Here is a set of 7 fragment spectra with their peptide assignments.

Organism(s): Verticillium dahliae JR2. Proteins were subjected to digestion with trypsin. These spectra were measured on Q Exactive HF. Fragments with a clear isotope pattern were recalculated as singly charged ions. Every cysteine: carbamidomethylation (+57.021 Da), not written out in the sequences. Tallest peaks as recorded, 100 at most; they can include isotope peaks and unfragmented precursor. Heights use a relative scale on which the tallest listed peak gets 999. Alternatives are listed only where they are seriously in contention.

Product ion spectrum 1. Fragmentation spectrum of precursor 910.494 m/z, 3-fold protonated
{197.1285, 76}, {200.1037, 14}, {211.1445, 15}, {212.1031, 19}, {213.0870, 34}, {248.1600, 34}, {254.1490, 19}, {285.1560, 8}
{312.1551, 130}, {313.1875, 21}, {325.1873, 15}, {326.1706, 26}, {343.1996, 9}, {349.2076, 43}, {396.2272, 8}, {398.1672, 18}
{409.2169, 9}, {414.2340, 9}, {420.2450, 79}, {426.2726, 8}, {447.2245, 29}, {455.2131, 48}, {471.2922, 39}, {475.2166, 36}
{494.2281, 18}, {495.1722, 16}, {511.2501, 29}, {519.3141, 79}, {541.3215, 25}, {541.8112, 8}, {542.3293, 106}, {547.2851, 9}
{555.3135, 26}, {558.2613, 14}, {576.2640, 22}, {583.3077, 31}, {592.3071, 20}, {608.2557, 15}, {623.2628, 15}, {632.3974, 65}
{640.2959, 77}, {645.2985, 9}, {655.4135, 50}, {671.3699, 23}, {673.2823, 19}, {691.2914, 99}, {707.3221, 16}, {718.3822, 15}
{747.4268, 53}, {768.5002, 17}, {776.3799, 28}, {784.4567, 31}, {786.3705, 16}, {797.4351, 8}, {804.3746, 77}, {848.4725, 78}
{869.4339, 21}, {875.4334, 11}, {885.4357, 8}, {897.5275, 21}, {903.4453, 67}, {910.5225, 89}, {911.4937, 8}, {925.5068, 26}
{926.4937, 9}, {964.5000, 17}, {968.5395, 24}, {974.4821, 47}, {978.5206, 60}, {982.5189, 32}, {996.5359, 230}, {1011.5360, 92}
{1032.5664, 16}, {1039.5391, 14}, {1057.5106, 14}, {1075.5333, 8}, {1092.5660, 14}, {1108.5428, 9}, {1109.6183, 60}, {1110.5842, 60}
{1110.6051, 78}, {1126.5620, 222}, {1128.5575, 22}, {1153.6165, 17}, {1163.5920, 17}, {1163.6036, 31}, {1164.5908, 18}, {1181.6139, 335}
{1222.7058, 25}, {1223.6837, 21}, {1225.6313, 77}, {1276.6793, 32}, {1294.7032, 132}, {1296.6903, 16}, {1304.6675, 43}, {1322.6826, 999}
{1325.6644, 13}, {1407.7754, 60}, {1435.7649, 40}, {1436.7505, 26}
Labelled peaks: 248.1600 -> y2 | 349.2076 -> y3 | 420.2450 -> y4 | 519.3141 -> y5 | 632.3974 -> y6 | 747.4268 -> y7 | 848.4725 -> y8 | 1011.5360 -> y9 | 1126.5620 -> y10 | 1225.6313 -> y11 | 1322.6826 -> y12 | 1435.7649 -> y13 | 718.3822 -> y13²⁺ | 398.1672 -> b4 | 511.2501 -> b5 | 640.2959 -> b6 | 869.4339 -> b8 | 982.5189 -> b9 | 1039.5391 -> b10 | 1110.5842 -> b11 | 1181.6139 -> b12 | 1294.7032 -> b13 | 1407.7754 -> b14 | 1108.5428 -> y10-H2O | 1304.6675 -> y12-H2O | 494.2281 -> b5-NH3 | 623.2628 -> b6-NH3 | 964.5000 -> b9-H2O | 1092.5660 -> b11-H2O | 547.2851 -> b11-NH3²⁺ | 1163.6036 -> b12-H2O | 1164.5908 -> b12-NH3 | 1276.6793 -> b13-H2O | 1153.6165 -> a12 | 197.1285 -> internal-PV | 200.1037 -> internal-GAA | 211.1445 -> internal-IP | 212.1031 -> internal-NP | 213.0870 -> internal-PD | 312.1551 -> internal-PVD | 313.1875 -> internal-LGAA | 326.1706 -> internal-PDL | 343.1996 -> internal-TLGA | 455.2131 -> internal-PDLE | 475.2166 -> internal-PVDY | 495.1722 -> internal-DYTD | 576.2640 -> internal-PVDYT | 583.3077 -> internal-PDLEK | 691.2914 -> internal-PVDYTD
First choice: ANPDLEKTLGAAIIPVDYTDIVATTK (confident, 99%)
Modified residues: none; Explained intensity: 69%; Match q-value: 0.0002; Observed mass: 2728.460 Da

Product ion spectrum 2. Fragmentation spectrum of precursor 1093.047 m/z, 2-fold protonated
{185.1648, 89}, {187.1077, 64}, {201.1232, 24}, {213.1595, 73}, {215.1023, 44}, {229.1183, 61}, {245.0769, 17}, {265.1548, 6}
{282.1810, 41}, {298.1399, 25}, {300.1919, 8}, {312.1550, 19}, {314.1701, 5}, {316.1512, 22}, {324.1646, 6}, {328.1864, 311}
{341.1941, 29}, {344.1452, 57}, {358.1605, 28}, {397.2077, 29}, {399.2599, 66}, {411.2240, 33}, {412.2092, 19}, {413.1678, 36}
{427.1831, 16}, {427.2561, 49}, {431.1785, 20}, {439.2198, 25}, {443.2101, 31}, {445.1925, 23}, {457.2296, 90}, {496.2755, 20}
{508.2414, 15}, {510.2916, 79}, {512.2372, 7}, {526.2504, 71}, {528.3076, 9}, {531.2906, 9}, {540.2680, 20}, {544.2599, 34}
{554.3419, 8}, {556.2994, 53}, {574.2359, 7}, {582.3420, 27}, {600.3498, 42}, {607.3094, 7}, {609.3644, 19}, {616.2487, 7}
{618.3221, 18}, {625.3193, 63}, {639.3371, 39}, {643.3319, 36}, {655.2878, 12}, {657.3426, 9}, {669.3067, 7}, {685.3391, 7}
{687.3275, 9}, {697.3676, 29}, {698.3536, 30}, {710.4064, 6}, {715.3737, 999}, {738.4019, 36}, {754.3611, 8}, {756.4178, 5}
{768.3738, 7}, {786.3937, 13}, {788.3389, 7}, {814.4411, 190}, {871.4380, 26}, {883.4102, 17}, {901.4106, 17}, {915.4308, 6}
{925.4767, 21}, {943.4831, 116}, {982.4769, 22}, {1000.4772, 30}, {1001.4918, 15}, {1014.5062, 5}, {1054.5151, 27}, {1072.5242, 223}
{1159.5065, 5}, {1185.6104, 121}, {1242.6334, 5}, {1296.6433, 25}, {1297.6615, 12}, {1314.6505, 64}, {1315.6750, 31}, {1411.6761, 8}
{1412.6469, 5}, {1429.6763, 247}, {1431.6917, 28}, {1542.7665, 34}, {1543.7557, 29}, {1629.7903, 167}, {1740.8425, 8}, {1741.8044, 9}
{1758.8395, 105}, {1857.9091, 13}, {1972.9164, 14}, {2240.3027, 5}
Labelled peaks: 531.2906 -> y5 | 618.3221 -> y6 | 715.3737 -> y7 | 814.4411 -> y8 | 943.4831 -> y9 | 1072.5242 -> y10 | 1185.6104 -> y11 | 1314.6505 -> y12 | 1429.6763 -> y13 | 1542.7665 -> y14 | 1629.7903 -> y15 | 1758.8395 -> y16 | 1857.9091 -> y17 | 1972.9164 -> y18 | 213.1595 -> b2 | 328.1864 -> b3 | 427.2561 -> b4 | 556.2994 -> b5 | 643.3319 -> b6 | 756.4178 -> b7 | 871.4380 -> b8 | 1000.4772 -> b9 | 697.3676 -> y7-H2O | 698.3536 -> y7-NH3 | 925.4767 -> y9-H2O | 1054.5151 -> y10-H2O | 1296.6433 -> y12-H2O | 1411.6761 -> y13-H2O | 1412.6469 -> y13-NH3 | 1740.8425 -> y16-H2O | 1741.8044 -> y16-NH3 | 625.3193 -> b6-H2O | 738.4019 -> b7-H2O | 982.4769 -> b9-H2O | 185.1648 -> a2 | 300.1919 -> a3 | 399.2599 -> a4 | 187.1077 -> internal-DV-CO | 201.1232 -> internal-SI | 215.1023 -> internal-DV | 229.1183 -> internal-LD | 245.0769 -> internal-DE | 298.1399 -> internal-VES-H2O | 316.1512 -> internal-VES | 341.1941 -> internal-PSR | 344.1452 -> internal-DVE | 358.1605 -> internal-IDE | 431.1785 -> internal-DVES | 445.1925 -> internal-ESID | 457.2296 -> internal-LDVE
First choice: VLDVESIDEIEEVPSRLGAD (confident, 99%)
Modified residues: none; Explained intensity: 80%; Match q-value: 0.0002; Observed mass: 2184.079 Da

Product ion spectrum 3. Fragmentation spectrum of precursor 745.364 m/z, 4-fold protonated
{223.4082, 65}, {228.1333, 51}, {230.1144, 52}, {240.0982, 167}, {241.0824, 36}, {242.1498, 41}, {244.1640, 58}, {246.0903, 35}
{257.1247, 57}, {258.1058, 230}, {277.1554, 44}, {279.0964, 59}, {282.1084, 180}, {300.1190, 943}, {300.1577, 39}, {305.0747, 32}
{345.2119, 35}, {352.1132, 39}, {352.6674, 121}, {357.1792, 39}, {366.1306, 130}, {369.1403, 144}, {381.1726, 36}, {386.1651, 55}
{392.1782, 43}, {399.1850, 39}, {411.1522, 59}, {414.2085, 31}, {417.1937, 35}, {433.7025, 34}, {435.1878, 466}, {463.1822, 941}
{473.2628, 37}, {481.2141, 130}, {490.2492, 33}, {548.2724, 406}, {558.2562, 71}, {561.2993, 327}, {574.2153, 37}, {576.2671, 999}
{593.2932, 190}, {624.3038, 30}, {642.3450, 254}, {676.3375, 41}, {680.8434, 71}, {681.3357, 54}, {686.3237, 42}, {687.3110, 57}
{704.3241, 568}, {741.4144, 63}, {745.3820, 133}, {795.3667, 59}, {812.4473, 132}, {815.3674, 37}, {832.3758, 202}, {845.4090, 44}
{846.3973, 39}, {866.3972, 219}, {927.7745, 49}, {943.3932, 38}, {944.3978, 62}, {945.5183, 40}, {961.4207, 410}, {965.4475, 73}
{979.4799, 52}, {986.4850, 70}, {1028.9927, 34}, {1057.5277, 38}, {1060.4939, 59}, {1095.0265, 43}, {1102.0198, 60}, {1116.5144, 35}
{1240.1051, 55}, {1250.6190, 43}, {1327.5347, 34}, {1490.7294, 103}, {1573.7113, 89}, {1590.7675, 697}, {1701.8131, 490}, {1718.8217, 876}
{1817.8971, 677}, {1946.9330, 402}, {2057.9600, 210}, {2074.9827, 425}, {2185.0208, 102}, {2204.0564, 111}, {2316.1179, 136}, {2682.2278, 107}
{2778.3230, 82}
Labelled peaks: 561.2993 -> y4 | 676.3375 -> y5 | 945.5183 -> y7 | 473.2628 -> y7²⁺ | 680.8434 -> y11²⁺ | 1590.7675 -> y13 | 1718.8217 -> y14 | 1817.8971 -> y15 | 1946.9330 -> y16 | 2074.9827 -> y17 | 1102.0198 -> y18²⁺ | 2316.1179 -> y19 | 1240.1051 -> y20²⁺ | 2778.3230 -> y23 | 965.4475 -> y16-NH3²⁺ | 2057.9600 -> y17-NH3 | 1028.9927 -> y17-H2O²⁺ | 2185.0208 -> y18-H2O | 1701.8131 -> b15-H2O | 282.1084 -> internal-PSD-H2O | 300.1190 -> internal-PSD | 357.1792 -> internal-QEV | 366.1306 -> internal-SDY | 386.1651 -> internal-QQE | 392.1782 -> internal-DYL | 399.1850 -> internal-VPSD | 463.1822 -> internal-PSDY | 576.2671 -> internal-PSDYL | 704.3241 -> internal-PSDYLQ
First choice: TVPSDYLQQEVQTETQADRIDREEK (confident, 99%)
Modified residues: none; Explained intensity: 61%; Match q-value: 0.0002; Observed mass: 2977.427 Da

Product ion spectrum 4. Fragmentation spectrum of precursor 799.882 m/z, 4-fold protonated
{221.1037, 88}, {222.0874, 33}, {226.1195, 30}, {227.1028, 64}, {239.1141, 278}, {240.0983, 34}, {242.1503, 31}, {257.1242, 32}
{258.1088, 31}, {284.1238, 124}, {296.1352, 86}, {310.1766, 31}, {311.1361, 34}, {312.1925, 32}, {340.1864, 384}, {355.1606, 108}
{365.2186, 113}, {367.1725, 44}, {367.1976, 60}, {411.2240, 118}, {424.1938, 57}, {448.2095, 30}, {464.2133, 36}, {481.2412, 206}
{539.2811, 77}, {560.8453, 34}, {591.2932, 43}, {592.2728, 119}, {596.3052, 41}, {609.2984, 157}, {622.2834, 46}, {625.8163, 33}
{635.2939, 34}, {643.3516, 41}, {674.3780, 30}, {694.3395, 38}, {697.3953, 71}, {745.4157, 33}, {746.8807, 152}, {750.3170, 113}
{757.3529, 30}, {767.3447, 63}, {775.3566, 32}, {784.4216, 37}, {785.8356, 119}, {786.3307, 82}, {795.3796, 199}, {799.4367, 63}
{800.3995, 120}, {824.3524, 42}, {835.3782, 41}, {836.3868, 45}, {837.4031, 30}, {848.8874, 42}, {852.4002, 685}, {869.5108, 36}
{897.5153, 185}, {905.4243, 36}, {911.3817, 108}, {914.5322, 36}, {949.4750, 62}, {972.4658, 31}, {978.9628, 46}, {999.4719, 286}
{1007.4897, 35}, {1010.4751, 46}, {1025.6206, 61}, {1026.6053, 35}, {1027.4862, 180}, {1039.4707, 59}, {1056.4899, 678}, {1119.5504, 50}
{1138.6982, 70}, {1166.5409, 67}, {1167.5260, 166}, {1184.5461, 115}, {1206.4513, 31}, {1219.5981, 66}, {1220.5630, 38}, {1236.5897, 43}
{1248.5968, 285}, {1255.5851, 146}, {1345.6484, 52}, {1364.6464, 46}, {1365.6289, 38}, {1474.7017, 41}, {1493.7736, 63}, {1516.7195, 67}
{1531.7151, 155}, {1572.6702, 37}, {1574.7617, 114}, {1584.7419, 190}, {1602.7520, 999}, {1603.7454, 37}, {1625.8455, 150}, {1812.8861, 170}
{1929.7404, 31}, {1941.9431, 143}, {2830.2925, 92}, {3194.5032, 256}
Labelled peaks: 310.1766 -> y2 | 367.1976 -> y3 | 481.2412 -> y4 | 609.2984 -> y5 | 795.3796 -> y6 | 852.4002 -> y7 | 999.4719 -> y8 | 1056.4899 -> y9 | 1184.5461 -> y10 | 1255.5851 -> y11 | 239.1141 -> b2 | 296.1352 -> b3 | 367.1725 -> b4 | 424.1938 -> b5 | 635.2939 -> b7 | 750.3170 -> b8 | 1119.5504 -> b12 | 1248.5968 -> b13 | 1345.6484 -> b14 | 1474.7017 -> b15 | 1531.7151 -> b16 | 1602.7520 -> b17 | 1812.8861 -> b19 | 1941.9431 -> b20 | 464.2133 -> y4-NH3 | 592.2728 -> y5-NH3 | 835.3782 -> y7-NH3 | 1167.5260 -> y10-NH3 | 221.1037 -> b2-H2O | 757.3529 -> b16-H2O²⁺ | 1584.7419 -> b17-H2O | 1574.7617 -> a17 | 226.1195 -> internal-AGP | 227.1028 -> internal-EP | 240.0983 -> internal-GAE-H2O | 242.1503 -> internal-IGA | 257.1242 -> internal-AQG | 258.1088 -> internal-GAE | 284.1238 -> internal-PEG | 340.1864 -> internal-PLE | 355.1606 -> internal-GAEP | 411.2240 -> internal-APLE | 539.2811 -> internal-PLEAQ | 596.3052 -> internal-PLEAQG | 1603.7454 -> b17 M+1
First choice: THGAGPNDKIGAEPEGAPLEAQGFGWQNGYK (confident, 99%)
Modified residues: none; Explained intensity: 67%; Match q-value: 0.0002; Observed mass: 3195.499 Da

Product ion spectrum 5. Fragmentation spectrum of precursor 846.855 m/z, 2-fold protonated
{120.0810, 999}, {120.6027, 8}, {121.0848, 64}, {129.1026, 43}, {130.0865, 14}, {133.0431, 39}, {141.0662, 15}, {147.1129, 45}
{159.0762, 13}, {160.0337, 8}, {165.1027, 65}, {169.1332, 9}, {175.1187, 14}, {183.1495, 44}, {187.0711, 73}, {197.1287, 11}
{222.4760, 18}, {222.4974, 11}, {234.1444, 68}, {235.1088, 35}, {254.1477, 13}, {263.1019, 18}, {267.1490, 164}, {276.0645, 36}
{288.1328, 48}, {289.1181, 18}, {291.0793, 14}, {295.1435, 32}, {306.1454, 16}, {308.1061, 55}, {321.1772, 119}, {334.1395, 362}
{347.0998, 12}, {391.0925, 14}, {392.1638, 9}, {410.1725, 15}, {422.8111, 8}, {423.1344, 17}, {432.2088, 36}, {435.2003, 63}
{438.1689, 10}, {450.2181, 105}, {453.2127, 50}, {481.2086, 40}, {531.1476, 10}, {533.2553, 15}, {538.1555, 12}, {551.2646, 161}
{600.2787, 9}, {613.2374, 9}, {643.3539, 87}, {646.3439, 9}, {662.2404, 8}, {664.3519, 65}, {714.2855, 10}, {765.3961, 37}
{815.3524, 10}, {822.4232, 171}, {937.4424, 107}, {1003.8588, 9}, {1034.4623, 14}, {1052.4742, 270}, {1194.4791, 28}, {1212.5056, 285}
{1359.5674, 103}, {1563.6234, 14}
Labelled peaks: 147.1129 -> y1 | 234.1444 -> y2 | 321.1772 -> y3 | 450.2181 -> y4 | 551.2646 -> y5 | 664.3519 -> y6 | 765.3961 -> y7 | 822.4232 -> y8 | 937.4424 -> y9 | 1052.4742 -> y10 | 1212.5056 -> y11 | 1359.5674 -> y12 | 187.0711 -> b2 | 334.1395 -> b3 | 481.2086 -> b4 | 129.1026 -> y1-H2O | 130.0865 -> y1-NH3 | 432.2088 -> y4-H2O | 533.2553 -> y5-H2O | 646.3439 -> y6-H2O | 1034.4623 -> y10-H2O | 159.0762 -> a2 | 306.1454 -> a3 | 453.2127 -> a4 | 235.1088 -> internal-DF-CO | 263.1019 -> internal-DF | 267.1490 -> internal-FF-CO | 276.0645 -> internal-CD | 295.1435 -> internal-FF | 308.1061 -> internal-FC | 391.0925 -> internal-CDD | 410.1725 -> internal-DFF | 423.1344 -> internal-FCD | 120.0810 -> imm F | 133.0431 -> imm C(cam) | 121.0848 -> imm F M+1
First choice: ADFFCDDGTLTESSK (confident, 99%)
Modified residues: only the fixed ones; Explained intensity: 86%; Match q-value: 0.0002; Observed mass: 1691.695 Da

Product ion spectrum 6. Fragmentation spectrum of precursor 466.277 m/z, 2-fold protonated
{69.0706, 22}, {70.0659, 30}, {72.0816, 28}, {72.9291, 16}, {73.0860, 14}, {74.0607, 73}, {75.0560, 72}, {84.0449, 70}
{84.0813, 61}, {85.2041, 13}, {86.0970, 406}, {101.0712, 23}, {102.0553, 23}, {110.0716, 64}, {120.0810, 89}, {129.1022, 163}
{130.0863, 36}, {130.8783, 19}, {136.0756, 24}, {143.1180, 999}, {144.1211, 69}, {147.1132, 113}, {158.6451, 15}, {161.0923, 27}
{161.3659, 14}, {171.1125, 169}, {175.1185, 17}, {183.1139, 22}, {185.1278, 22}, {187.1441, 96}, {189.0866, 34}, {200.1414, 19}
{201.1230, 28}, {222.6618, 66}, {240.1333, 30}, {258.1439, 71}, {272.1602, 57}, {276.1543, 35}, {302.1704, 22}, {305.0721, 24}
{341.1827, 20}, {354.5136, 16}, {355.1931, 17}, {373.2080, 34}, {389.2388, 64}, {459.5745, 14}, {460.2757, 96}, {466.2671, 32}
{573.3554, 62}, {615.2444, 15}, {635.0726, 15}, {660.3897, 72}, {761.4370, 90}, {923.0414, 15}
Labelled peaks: 147.1132 -> y1 | 276.1543 -> y2 | 389.2388 -> y3 | 460.2757 -> y4 | 573.3554 -> y5 | 660.3897 -> y6 | 761.4370 -> y7 | 171.1125 -> b2 | 272.1602 -> b3 | 129.1022 -> y1-H2O | 130.0863 -> y1-NH3 | 258.1439 -> y2-H2O | 341.1827 -> b4-H2O | 143.1180 -> a2 | 161.0923 -> internal-TS-CO | 183.1139 -> internal-SI-H2O | 185.1278 -> internal-IA | 189.0866 -> internal-TS | 201.1230 -> internal-SI | 302.1704 -> internal-ITS | 373.2080 -> internal-TSIA | 74.0607 -> imm T | 84.0449 -> imm E-H2O | 84.0813 -> imm K-NH3 | 86.0970 -> imm L/I | 102.0553 -> imm E | 144.1211 -> a2 M+1
First choice: GITSIALEK (confident, 99%)
Modified residues: none; Explained intensity: 78%; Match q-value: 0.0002; Observed mass: 930.539 Da

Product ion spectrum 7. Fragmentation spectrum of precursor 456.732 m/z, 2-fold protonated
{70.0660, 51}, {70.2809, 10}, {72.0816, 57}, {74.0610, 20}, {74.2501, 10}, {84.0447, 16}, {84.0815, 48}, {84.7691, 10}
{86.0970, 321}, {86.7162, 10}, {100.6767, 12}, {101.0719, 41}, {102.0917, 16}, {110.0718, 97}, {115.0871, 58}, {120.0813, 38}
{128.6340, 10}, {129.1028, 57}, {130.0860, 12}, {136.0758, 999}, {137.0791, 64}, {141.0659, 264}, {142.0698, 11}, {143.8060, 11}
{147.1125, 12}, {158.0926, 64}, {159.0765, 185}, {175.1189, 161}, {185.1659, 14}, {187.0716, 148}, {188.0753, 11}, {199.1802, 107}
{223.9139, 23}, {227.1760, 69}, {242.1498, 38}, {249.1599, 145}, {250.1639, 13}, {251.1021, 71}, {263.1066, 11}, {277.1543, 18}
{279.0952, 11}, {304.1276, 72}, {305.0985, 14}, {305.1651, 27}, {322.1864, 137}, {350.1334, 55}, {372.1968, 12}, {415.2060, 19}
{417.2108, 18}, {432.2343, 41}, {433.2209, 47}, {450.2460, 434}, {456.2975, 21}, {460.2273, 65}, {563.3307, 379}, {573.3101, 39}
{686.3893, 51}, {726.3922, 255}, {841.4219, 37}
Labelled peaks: 175.1189 -> y1 | 322.1864 -> y2 | 450.2460 -> y3 | 563.3307 -> y4 | 726.3922 -> y5 | 841.4219 -> y6 | 187.0716 -> b2 | 350.1334 -> b3 | 158.0926 -> y1-NH3 | 305.1651 -> y2-NH3 | 432.2343 -> y3-H2O | 433.2209 -> y3-NH3 | 159.0765 -> a2 | 242.1498 -> internal-LQ | 249.1599 -> internal-YL-CO | 251.1021 -> internal-DY-CO | 277.1543 -> internal-YL | 279.0952 -> internal-DY | 84.0447 -> imm Q-NH3 | 86.0970 -> imm L/I | 101.0719 -> imm Q | 120.0813 -> imm F | 136.0758 -> imm Y | 137.0791 -> imm Y M+1 | 188.0753 -> b2 M+1 | 250.1639 -> internal-YL-CO M+1
First choice: ADYLQFR (confident, 99%)
Modified residues: none; Explained intensity: 74%; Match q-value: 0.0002; Observed mass: 911.449 Da